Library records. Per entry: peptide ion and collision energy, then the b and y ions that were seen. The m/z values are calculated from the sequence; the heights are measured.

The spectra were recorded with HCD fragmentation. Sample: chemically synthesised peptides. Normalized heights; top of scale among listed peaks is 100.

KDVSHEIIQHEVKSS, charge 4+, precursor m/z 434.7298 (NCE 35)
106.05=100 (y1)
193.08=55 (y2)
244.13=15 (b2)
284.15=28 (b5++)
321.18=65 (y3)
343.20=10 (b3)
343.68=47 (y6++)
348.67=41 (b6++)
396.54=6 (b10+++)
405.21=29 (b7++)
407.71=7 (y7++)
420.25=42 (y4)
430.23=32 (b4)
436.23=24 (y11+++)
439.56=8 (b11+++)
461.75=19 (b8++)
464.25=18 (y8++)
465.24=31 (y12+++)
472.58=3 (b12+++)
498.26=10 (y13+++)
515.28=5 (b13+++)
520.79=13 (y9++)
525.78=9 (b9++)
536.61=41 (y14+++)
544.29=6 (b14+++)
549.29=31 (y5)
567.29=19 (b5)
585.31=10 (y10++)
594.31=6 (b10++)
653.84=11 (y11++)
658.83=8 (b11++)
686.35=29 (y6)
696.33=14 (b6)
697.36=13 (y12++)
708.37=10 (b12++)
809.42=11 (b7)
814.41=6 (y7)
922.50=17 (b8)
927.49=5 (y8)
1040.57=2 (y9)
1050.56=4 (b9)
1169.62=1 (y10)

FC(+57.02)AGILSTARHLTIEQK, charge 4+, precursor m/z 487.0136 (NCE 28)
147.11=9 (y1)
259.15=1 (y4++)
275.17=12 (y2)
308.11=23 (b2)
309.68=1 (y5++)
366.22=1 (y6++)
379.14=4 (b3)
399.56=2 (y10+++)
404.21=7 (y3)
405.54=1 (b11+++)
428.57=8 (y11+++)
436.16=13 (b4)
443.24=1 (b12+++)
466.27=11 (y12+++)
476.92=1 (b13+++)
503.96=4 (y13+++)
512.80=2 (y8++)
517.30=10 (y4)
522.97=8 (y14+++)
539.28=1 (b10++)
546.65=22 (y15+++)
548.32=10 (y9++)
549.25=20 (b5)
557.63=2 (b15+++)
598.84=28 (y10++)
599.99=12 (y16+++)
607.81=5 (b11++)
618.35=15 (y5)
642.36=100 (y11++)
662.33=3 (b6)
664.35=2 (b12++)
698.90=58 (y12++)
714.87=1 (b13++)
755.44=7 (y13++)
783.95=24 (y14++)
819.47=4 (y15++)
835.94=1 (b15++)
868.49=2 (y7)

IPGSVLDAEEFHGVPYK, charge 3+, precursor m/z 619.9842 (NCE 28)
147.11=50 (y1)
211.14=48 (b2)
268.17=9 (b3)
350.69=14 (y6++)
355.20=5 (b4)
407.23=77 (y3)
424.23=16 (y7++)
454.27=18 (b5)
488.75=7 (y8++)
563.32=37 (y5)
588.79=27 (y10++)
646.30=28 (y11++)
648.32=13 (b12++)
676.83=9 (b13++)
682.38=14 (b7)
700.38=25 (y6)
702.84=43 (y12++)
726.36=28 (b14++)
752.38=37 (y13++)
795.89=25 (y14++)
824.40=77 (y15++)
847.45=12 (y7)
856.42=15 (b16++)
872.93=100 (y16++)
1176.57=10 (y10)
1291.60=8 (y11)

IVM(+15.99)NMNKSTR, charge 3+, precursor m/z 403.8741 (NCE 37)
175.12=98 (y1)
213.16=10 (b2)
276.17=29 (y2)
303.17=5 (y5++)
363.20=94 (y3)
368.69=6 (y6++)
425.71=22 (y7++)
467.73=10 (b8++)
491.29=46 (y4)
499.23=31 (y8++)
605.34=96 (y5)
736.38=85 (y6)
850.42=100 (y7)

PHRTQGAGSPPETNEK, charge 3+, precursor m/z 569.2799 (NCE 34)
147.11=11 (y1)
235.12=18 (b2)
310.67=10 (b5++)
339.18=10 (b6++)
359.17=12 (y6++)
374.70=22 (b7++)
390.20=10 (y3)
403.21=24 (b8++)
407.70=100 (y7++)
446.72=45 (b9++)
491.25=27 (y4)
495.25=17 (b10++)
717.34=84 (y6)
736.36=21 (y14++)
804.89=26 (y15++)
805.41=49 (b8)
814.39=77 (y7)
892.44=30 (b9)
958.45=13 (y9)

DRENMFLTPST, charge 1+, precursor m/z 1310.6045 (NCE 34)
272.14=13 (b2)
304.15=28 (y3)
401.18=18 (b3)
405.20=19 (y4)
515.22=18 (b4)
646.26=13 (b5)
793.33=13 (b6)
906.41=18 (b7)
1007.46=23 (b8)
1191.55=15 (b10)
1195.58=100 (y10)

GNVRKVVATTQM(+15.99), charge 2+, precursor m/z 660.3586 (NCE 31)
166.05=98 (y1)
294.11=79 (y2)
395.16=57 (y3)
577.84=84 (b11++)
654.40=47 (b6)
753.47=80 (b7)
824.51=100 (b8)
925.56=62 (b9)
1026.61=57 (b10)
1154.66=59 (b11)

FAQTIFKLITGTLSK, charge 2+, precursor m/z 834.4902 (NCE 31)
147.11=43 (y1)
219.11=9 (b2)
234.14=37 (y2)
347.17=12 (b3)
448.22=31 (b4)
505.30=10 (y5)
606.35=14 (y6)
661.41=15 (y12++)
719.43=32 (y7)
725.44=39 (y13++)
760.96=12 (y14++)
832.51=30 (y8)
949.55=12 (b8)
960.61=30 (y9)
1107.68=100 (y10)
1220.76=27 (y11)
1321.81=32 (y12)